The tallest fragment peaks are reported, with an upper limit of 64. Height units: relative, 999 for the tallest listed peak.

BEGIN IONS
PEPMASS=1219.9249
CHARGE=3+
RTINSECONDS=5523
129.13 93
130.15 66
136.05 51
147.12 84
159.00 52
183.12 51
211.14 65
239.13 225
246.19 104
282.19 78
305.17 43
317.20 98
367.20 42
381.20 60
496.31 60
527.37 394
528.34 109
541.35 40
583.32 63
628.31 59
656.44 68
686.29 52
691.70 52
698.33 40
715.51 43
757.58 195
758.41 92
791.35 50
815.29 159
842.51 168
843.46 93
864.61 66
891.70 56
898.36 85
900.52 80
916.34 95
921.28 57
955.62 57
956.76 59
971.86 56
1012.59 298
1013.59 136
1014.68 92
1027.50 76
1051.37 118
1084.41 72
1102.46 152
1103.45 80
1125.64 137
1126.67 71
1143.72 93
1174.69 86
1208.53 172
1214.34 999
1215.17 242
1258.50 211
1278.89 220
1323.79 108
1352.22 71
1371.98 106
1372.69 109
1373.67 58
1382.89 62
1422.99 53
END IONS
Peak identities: 129.13: y1-H2O, 147.12: y1, 211.14: a2, 239.13: b2, 246.19: y2, 317.20: y3, 367.20: b3, 496.31: b4, 527.37: y5, 528.34: y5 M+1, 583.32: b5, 656.44: y6, 686.29: b6, 715.51: b13^2, 757.58: y13^2, 815.29: b7, 842.51: y7, 843.46: y7 M+1, 864.61: y15^2, 898.36: b8-H2O, 900.52: b17-H2O^2, 916.34: b8, 921.28: y16^2, 955.62: y8, 1012.59: y9, 1013.59: y9 M+1, 1084.41: b9-H2O, 1102.46: b9, 1103.45: b9 M+1, 1125.64: y10, 1126.67: y10 M+1, 1143.72: y21^2, 1214.34: precursor-H2O^3, 1258.50: b11, 1278.89: y24^2, 1323.79: b24^2, 1352.22: b25^2, 1371.98: y25^2, 1372.69: b12, 1373.67: b12 M+1, 1382.89: y12
Sequences that fit:
1. HTQESCETWGVNGETGTLVDMKELGIWEPLAVK [firm]
Mods: none
Formula: C160H249N41O53S2
Mass error: +1.0 ppm
Cleavages seen: 24 of 32
Species: Mus musculus
Observed mass: 3656.753 Da

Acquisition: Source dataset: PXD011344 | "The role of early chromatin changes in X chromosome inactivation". Source organism: Mus musculus. Recorded for this sample: strain: TX1072 female embryonic stem cell line or derived clone; material: embryonic stem cell nuclear extract; extract: anti-FLAG immunoprecipitation, on-bead digest. Protease for the digest: trypsin. Acquisition details: instrument Orbitrap Fusion, fragmentation HCD. Low-resolution MS/MS; allow 0.5 m/z on fragment masses.